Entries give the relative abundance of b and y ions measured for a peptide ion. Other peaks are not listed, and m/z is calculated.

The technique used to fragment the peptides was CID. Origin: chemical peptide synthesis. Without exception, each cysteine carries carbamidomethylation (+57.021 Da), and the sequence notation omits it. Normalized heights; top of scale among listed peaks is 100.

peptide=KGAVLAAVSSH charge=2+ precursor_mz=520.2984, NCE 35
156.077=47 "y1"
186.124=3 "b2"
243.109=22 "y2"
257.161=6 "b3"
286.145=2 "y6++"
330.141=45 "y3"
342.687=5 "y7++"
355.732=6 "b8++"
356.229=31 "b4"
392.222=2 "y8++"
399.248=3 "b9++"
427.740=3 "y9++"
429.209=31 "y4"
442.764=5 "b10++"
456.251=5 "y10++"
469.313=38 "b5"
500.246=52 "y5"
540.350=27 "b6"
571.283=73 "y6"
611.388=28 "b7"
684.367=83 "y7"
710.456=61 "b8"
783.436=25 "y8"
797.488=31 "b9"
854.473=17 "y9"
884.520=86 "b10"
911.495=100 "y10"

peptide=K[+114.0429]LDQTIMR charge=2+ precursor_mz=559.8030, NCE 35
175.119=10 "y1"
260.649=8 "y4++"
300.161=2 "b4++"
306.159=24 "y2"
324.679=1 "y5++"
356.229=29 "b2"
382.192=2 "y6++"
419.243=10 "y3"
438.734=9 "y7++"
471.256=18 "b3"
472.747=13 "b7++"
520.291=24 "y4"
599.315=6 "b4"
648.350=30 "y5"
700.362=6 "b5"
763.377=100 "y6"
813.446=16 "b6"
876.461=17 "y7"
944.487=11 "b7"

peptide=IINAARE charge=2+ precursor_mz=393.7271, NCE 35
148.060=2 "y1"
227.175=33 "b2"
280.643=1 "y5++"
304.162=1 "y2"
320.200=2 "b6++"
337.185=4 "y6++"
341.218=7 "b3"
375.199=8 "y3"
412.255=4 "b4"
446.236=9 "y4"
560.279=100 "y5"
639.394=4 "b6"
673.363=3 "y6"

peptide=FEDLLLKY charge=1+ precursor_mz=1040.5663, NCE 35
310.176=5 "y2"
392.145=35 "b3"
423.260=18 "y3"
505.229=36 "b4"
536.344=10 "y4"
618.313=90 "b5"
649.428=20 "y5"
731.397=100 "b6"
764.455=21 "y6"
859.492=53 "b7"

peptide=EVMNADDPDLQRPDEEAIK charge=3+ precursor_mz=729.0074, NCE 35
229.118=2 "b2"
360.159=2 "b3"
474.202=2 "b4"
479.254=5 "y8++"
543.283=3 "y9++"
545.239=6 "b5"
589.319=1 "y5"
599.825=3 "y10++"
657.338=2 "y11++"
660.266=1 "b6"
692.812=3 "b12++"
705.865=49 "y12++"
763.378=32 "y13++"
775.293=3 "b7"
801.399=3 "y7"
820.892=100 "y14++"
856.410=43 "y15++"
913.432=43 "y16++"
963.413=1 "b17++"
978.952=39 "y17++"

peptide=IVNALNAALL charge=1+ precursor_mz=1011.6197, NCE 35
501.303=1 "y5"
511.324=2 "b5"
625.367=3 "b6"
696.404=13 "b7"
767.441=37 "b8"
799.467=2 "y8"
880.525=100 "b9"
898.536=3 "y9"

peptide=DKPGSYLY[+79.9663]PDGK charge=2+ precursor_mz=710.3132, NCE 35
204.134=6 "y2"
244.129=5 "b2"
319.161=1 "y3"
398.203=9 "b4"
416.214=24 "y4"
468.199=1 "y7++"
485.235=1 "b5"
502.710=2 "b8++"
588.752=98 "y10++"
608.750=1 "b10++"
637.260=2 "b11++"
648.299=6 "b6"
652.800=60 "y11++"
659.244=15 "y5"
761.383=16 "b7"
772.328=11 "y6"
935.391=10 "y7"
1004.412=31 "b8"
1022.423=6 "y8"
1079.444=10 "y9"
1101.465=4 "b9"
1176.497=100 "y10"
1216.492=43 "b10"
1273.514=3 "b11"

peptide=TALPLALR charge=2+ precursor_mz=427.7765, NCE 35
173.092=22 "b2"
285.192=12 "y5++"
286.176=40 "b3"
288.203=1 "y2"
341.734=42 "y6++"
359.240=2 "y3"
472.324=2 "y4"
569.377=100 "y5"
682.461=23 "y6"

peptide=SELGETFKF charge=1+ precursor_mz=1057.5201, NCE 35
330.166=4 "b3"
387.187=3 "b4"
441.250=13 "y3"
516.230=10 "b5"
542.297=36 "y4"
617.278=33 "b6"
671.340=7 "y5"
728.361=78 "y6"
764.346=38 "b7"
841.445=100 "y7"
892.441=34 "b8"
970.488=3 "y8"

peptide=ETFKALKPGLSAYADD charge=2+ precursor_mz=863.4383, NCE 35
320.109=1 "y3"
378.166=2 "b3"
458.269=2 "b8++"
483.172=4 "y4"
486.779=1 "b9++"
506.261=4 "b4"
543.321=3 "b10++"
554.209=5 "y5"
577.298=12 "b5"
610.812=3 "y12++"
622.356=2 "b12++"
641.241=7 "y6"
674.859=5 "y13++"
690.382=42 "b6"
703.888=8 "b13++"
739.406=19 "b14++"
748.393=31 "y14++"
754.325=4 "y7"
796.920=100 "b15++"
798.917=12 "y15++"
811.347=6 "y8"
818.477=36 "b7"
908.400=84 "y9"
915.530=4 "b8"
972.551=3 "b9"
1036.495=30 "y10"
1085.635=8 "b10"
1149.579=16 "y11"
1172.667=6 "b11"
1220.616=22 "y12"
1243.704=8 "b12"
1348.711=2 "y13"
1406.768=1 "b13"
1477.805=1 "b14"
1495.779=2 "y14"

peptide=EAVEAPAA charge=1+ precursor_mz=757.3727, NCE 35
258.145=19 "y3"
300.155=10 "b3"
329.182=7 "y4"
429.198=3 "b4"
458.225=5 "y5"
500.235=100 "b5"
557.293=3 "y6"
597.288=6 "b6"
668.325=21 "b7"

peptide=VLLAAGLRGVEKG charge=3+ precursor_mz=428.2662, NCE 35
213.160=14 "b2"
326.244=3 "b3"
397.281=2 "b4"
408.240=4 "y8++"
443.759=5 "y9++"
479.277=15 "y10++"
535.819=100 "y11++"
592.362=8 "y12++"

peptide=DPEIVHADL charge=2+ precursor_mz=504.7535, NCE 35
213.087=15 "b2"
247.129=6 "y2"
318.166=3 "y3"
342.130=99 "b3"
346.174=4 "b6++"
381.693=7 "b7++"
398.714=5 "y7++"
439.206=61 "b8++"
447.240=49 "y8++"
455.214=64 "b4"
554.282=100 "b5"
667.377=38 "y6"
691.341=36 "b6"
762.378=13 "b7"
796.420=32 "y7"
877.405=34 "b8"

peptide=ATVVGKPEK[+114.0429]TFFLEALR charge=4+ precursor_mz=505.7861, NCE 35
173.092=4 "b2"
272.160=1 "b3"
288.203=1 "y2"
301.187=2 "y5++"
359.240=4 "y3"
371.229=2 "b4"
488.283=13 "y4"
488.933=3 "y11+++"
550.638=23 "y13+++"
554.635=4 "b14+++"
583.661=48 "y14+++"
601.367=5 "y5"
616.008=1 "b16+++"
616.684=100 "y15+++"
650.367=2 "y16+++"
653.398=2 "b7"
732.896=1 "y11++"
748.435=2 "y6"
825.454=3 "y13++"